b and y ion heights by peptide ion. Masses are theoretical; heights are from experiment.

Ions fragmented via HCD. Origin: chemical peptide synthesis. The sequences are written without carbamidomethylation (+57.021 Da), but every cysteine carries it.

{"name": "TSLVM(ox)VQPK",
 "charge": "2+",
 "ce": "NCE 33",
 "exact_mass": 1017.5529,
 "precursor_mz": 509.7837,
 "peak_list": [[147.113,4731,"y_1"],[189.087,5732,"b_2"],[244.166,8325,"y_2"],[302.171,1952,"b_3"],[359.202,3640,"y_6^2+"],[372.224,1176,"y_3"],[401.239,704,"b_4"],[415.744,1664,"y_7^2+"],[459.260,834,"y_8^2+"],[471.293,2413,"y_4"],[548.275,973,"b_5"],[618.328,10000,"y_5"],[717.396,8560,"y_6"],[830.480,3108,"y_7"],[917.512,1114,"y_8"]]}

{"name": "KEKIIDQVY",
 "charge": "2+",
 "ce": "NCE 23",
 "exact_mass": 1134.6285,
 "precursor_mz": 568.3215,
 "peak_list": [[182.081,2343,"y_1"],[258.145,206,"b_2"],[281.150,1835,"y_2"],[364.221,201,"b_6^2+"],[386.240,389,"b_3"],[409.208,536,"y_3"],[428.250,1829,"b_7^2+"],[477.785,10000,"b_8^2+"],[499.324,922,"b_4"],[524.235,427,"y_4"],[612.408,1824,"b_5"],[637.319,311,"y_5"],[727.435,1367,"b_6"],[750.403,137,"y_6"],[855.493,2610,"b_7"],[878.498,372,"y_7"],[954.562,2158,"b_8"],[1007.541,744,"y_8"]]}

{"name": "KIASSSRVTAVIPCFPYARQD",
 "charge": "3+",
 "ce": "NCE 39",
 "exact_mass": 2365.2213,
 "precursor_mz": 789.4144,
 "peak_list": [[134.045,990,"y_1"],[242.186,1543,"b_2"],[375.182,819,"y_6^2+"],[418.204,1226,"y_3"],[465.772,824,"b_9^2+"],[487.287,1675,"b_5"],[489.242,2105,"y_4"],[501.291,2247,"b_10^2+"],[550.825,1862,"b_11^2+"],[577.258,592,"y_9^2+"],[652.305,1803,"y_5"],[749.358,10000,"y_6"],[896.426,4420,"y_7"],[1001.574,2635,"b_10"],[1056.457,2403,"y_8"],[1063.028,2781,"y_19^2+"],[1100.642,4238,"b_11"],[1119.570,932,"y_20^2+"],[1153.510,9115,"y_9"],[1213.726,945,"b_12"],[1266.594,1037,"y_10"]]}

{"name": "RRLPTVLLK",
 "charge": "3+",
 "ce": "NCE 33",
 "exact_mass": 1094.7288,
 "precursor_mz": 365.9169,
 "peak_list": [[147.113,5962,"y_1"],[157.108,691,"b_2^2+"],[260.197,1167,"y_2"],[312.701,4285,"b_5^2+"],[362.235,8623,"b_6^2+"],[373.281,383,"y_3"],[418.777,10000,"b_7^2+"],[475.319,1175,"b_8^2+"],[624.394,281,"b_5"],[723.462,2515,"b_6"],[836.547,1205,"b_7"]]}

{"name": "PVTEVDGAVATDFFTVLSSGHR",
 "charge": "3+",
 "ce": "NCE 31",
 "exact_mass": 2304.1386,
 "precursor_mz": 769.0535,
 "peak_list": [[175.119,2739,"y_1"],[197.128,4207,"b_2"],[298.176,1578,"b_3"],[369.199,1262,"y_3"],[427.219,2874,"b_4"],[428.735,1449,"y_8^2+"],[456.231,3257,"y_4"],[502.270,1093,"y_9^2+"],[526.287,1787,"b_5"],[543.263,7910,"y_5"],[641.314,1844,"b_6"],[656.347,9976,"y_6"],[755.416,6870,"y_7"],[832.923,1129,"y_16^2+"],[856.464,10000,"y_8"],[868.441,5068,"b_9"],[939.478,1884,"b_10"],[939.971,1473,"y_18^2+"],[1003.532,4167,"y_9"],[1055.016,2168,"y_20^2+"],[1150.600,2766,"y_10"],[1155.553,3047,"b_12"],[1265.627,1459,"y_11"],[1302.621,1370,"b_13"],[1366.675,1592,"y_12"],[1437.712,2490,"y_13"]]}

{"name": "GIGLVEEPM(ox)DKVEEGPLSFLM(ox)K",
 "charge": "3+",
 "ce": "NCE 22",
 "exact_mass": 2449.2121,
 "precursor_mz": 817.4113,
 "peak_list": [[147.113,1733,"y_1"],[171.113,1541,"b_2"],[228.134,2666,"b_3"],[294.148,836,"y_2"],[341.218,3335,"b_4"],[426.238,1969,"y_7^2+"],[440.287,3821,"b_5"],[454.749,957,"y_8^2+"],[554.301,1663,"y_4"],[569.329,1041,"b_6"],[641.333,1083,"y_5"],[642.829,2356,"b_12^2+"],[697.373,1290,"y_12^2+"],[698.372,3003,"b_7"],[707.350,1475,"b_13^2+"],[754.417,7515,"y_6"],[771.871,3386,"b_14^2+"],[795.425,4358,"b_8"],[800.382,4314,"b_15^2+"],[851.470,3782,"y_7"],[876.931,4907,"y_15^2+"],[908.491,4199,"y_8"],[941.452,2942,"y_16^2+"],[942.460,1334,"b_9"],[1005.974,9385,"y_17^2+"],[1055.508,10000,"y_18^2+"],[1140.561,3770,"y_20^2+"],[1152.561,1355,"b_21^2+"]]}

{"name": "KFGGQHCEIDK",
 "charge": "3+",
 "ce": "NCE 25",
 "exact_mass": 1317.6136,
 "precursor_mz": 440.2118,
 "peak_list": [[147.113,1226,"y_1"],[262.140,764,"y_2"],[276.171,147,"b_2"],[328.169,391,"b_6^2+"],[332.652,215,"y_5^2+"],[375.224,391,"y_3"],[390.214,87,"b_4"],[401.182,663,"y_6^2+"],[408.185,229,"b_7^2+"],[472.706,808,"b_8^2+"],[493.722,398,"y_8^2+"],[504.266,414,"y_4"],[518.272,298,"b_5"],[522.232,4067,"y_9^2+"],[529.248,476,"b_9^2+"],[586.761,2256,"b_10^2+"],[595.767,10000,"y_10^2+"],[655.331,264,"b_6"],[664.297,1486,"y_5"],[801.356,541,"y_6"],[944.404,53,"b_8"],[986.436,35,"y_8"],[1043.458,69,"y_9"]]}